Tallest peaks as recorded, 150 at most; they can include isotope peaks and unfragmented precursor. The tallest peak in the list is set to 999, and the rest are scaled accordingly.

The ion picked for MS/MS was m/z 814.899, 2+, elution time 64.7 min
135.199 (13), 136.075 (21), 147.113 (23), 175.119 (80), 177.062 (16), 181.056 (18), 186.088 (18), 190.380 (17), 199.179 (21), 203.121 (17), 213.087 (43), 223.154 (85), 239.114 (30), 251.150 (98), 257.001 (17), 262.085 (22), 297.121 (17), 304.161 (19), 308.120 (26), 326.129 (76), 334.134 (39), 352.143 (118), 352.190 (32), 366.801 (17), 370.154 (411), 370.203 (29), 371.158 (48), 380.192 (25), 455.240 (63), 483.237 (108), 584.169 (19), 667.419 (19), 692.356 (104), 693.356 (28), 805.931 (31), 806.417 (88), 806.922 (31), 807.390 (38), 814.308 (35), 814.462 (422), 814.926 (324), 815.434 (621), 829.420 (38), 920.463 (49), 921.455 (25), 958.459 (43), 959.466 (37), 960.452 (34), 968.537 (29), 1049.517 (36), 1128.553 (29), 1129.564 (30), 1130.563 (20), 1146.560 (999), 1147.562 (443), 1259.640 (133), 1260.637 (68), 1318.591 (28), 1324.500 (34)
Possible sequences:
1) MTHLPELDTLSSER	almost certain
PTMs: none; Elemental formula: C68H113N19O25S; Calculated monoisotopic mass: 1627.7876 Da; Share of listed intensity explained: 56%; Bonds covered: 8 of 13; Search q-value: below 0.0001; Source protein: Protein transport protein Sec24B (SEC24B, O95487); Precursor neutral mass: 1627.783 Da; Residues the ladder does not order: M1-H3, T9-S12
Labelled peaks:
- y1, 175.119
- internal-HL-CO, 223.154
- internal-TH, 239.114
- internal-HL, 251.150
- y2, 304.161
- b3-H2O, 352.143
- b3, 370.154
- b3 13C, 371.158
- a4, 455.240
- b4, 483.237
- y6, 692.356
- y6 13C, 693.356
- y7, 807.390
- y8, 920.463
- y9, 1049.517
- y10-H2O, 1128.553
- y10-H2O 13C, 1129.564
- y10-H2O 13C2, 1130.563
- y10, 1146.560
- y10 13C, 1147.562
- y11, 1259.640
- y11 13C, 1260.637

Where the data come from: The biological source of the sample is Homo sapiens. Conditions of this sample: material: retinal pigment epithelium, organelle-enriched fraction; clinical group: early AMD (Minnesota Grading System stage 2). Protease for the digest: trypsin. MS instrument: Orbitrap Fusion Lumos.